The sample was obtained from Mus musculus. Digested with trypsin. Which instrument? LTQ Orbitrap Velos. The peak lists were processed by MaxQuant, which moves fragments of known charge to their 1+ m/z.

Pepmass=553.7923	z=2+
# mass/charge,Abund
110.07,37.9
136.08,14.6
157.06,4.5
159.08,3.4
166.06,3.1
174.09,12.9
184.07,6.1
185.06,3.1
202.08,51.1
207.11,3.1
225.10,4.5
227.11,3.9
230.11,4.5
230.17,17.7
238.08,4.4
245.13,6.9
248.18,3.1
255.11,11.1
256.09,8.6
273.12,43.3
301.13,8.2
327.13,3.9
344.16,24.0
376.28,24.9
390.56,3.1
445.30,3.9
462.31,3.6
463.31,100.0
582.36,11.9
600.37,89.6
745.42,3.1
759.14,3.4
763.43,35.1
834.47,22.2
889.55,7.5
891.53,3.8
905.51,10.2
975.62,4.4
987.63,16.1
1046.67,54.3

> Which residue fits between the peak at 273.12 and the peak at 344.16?
They sit 71.04 apart, and that matches alanine (A) (residue mass 71.04).

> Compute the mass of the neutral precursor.
1105.570 Da, where the mass equals 2 times (m/z − 1.00728).

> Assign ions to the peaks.
376.28 = y1, 463.31 = y2, 600.37 = y3, 763.43 = y4, 834.47 = y5, 905.51 = y6, 202.08 = b2, 273.12 = b3, 344.16 = b4, 445.30 = y2-H2O, 582.36 = y3-H2O, 745.42 = y4-H2O, 184.07 = b2-H2O, 185.06 = b2-NH3, 255.11 = b3-H2O, 256.09 = b3-NH3, 327.13 = b4-NH3, 174.09 = a2, 245.13 = a3, 159.08 = int. SA, 225.10 = int. HS, 230.11 = int. SAA, 301.13 = int. YH, 110.07 = imm. H, 136.08 = imm. Y, 230.17 = whole tag

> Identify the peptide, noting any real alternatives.
#1 NSAAYHSK(tmt) (prob. 99%)

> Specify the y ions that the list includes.
y1, y2, y3, y4, y5 and y6.